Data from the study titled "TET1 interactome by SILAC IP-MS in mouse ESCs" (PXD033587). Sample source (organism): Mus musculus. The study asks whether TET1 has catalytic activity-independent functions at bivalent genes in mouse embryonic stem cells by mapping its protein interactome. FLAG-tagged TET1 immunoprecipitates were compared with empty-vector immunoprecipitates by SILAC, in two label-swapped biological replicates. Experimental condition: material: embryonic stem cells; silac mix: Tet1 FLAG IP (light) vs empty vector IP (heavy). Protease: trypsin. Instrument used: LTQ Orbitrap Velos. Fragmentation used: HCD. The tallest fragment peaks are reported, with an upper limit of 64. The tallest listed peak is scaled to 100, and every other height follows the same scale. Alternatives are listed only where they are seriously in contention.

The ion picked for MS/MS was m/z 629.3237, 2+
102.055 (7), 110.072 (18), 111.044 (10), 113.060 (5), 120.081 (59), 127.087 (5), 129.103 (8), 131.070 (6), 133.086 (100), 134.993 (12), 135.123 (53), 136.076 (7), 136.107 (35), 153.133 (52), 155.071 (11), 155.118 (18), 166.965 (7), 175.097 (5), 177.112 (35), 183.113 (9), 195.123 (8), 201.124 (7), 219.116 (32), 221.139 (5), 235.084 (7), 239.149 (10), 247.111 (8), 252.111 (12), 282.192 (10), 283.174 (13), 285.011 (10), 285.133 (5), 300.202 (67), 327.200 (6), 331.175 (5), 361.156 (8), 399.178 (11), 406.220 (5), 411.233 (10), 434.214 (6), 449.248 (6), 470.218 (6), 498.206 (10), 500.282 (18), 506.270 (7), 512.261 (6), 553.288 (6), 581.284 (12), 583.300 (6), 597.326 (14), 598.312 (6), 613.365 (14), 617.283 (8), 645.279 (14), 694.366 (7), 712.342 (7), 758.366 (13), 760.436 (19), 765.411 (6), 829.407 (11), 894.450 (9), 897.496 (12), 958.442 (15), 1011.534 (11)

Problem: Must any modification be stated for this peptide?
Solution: Yes, the peptide bears oxidation on M1 and a heavy SILAC label on K10.

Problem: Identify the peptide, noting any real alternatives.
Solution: M(+15.99)VNHFIAEFK(+6.02), 99%

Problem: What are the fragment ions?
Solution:
300.202  y(2)
120.081  Imm-F
135.123  y(1)-H2O
153.133  y(1)
136.107  y(1)-NH3
219.116  a(2)
760.436  y(6)
500.282  y(4)
110.072  Imm-H
958.442  b(8)
597.326  parent-CH4SO++
645.279  b(5)
613.365  y(5)
758.366  b(6)
283.174  y(2)-NH3
897.496  y(7)
581.284  b(5)-CH4SO
252.111  int(NH)
1011.534  y(8)
399.178  int(NHF)
829.407  b(7)
498.206  b(4)
411.233  y(3)-H2O
282.192  y(2)-H2O
894.450  b(8)-CH4SO
183.113  b(2)-CH4SO
617.283  a(5)
247.111  b(2)
361.156  b(3)
102.055  Imm-E
506.270  y(8)++
694.366  b(6)-CH4SO
512.261  int(NHFI)
434.214  b(4)-CH4SO
449.248  y(7)++
470.218  a(4)
285.133  int(HF)

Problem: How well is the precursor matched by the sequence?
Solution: Calculated m/z: 629.3232; error: +0.7 ppm.

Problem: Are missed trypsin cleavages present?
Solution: No.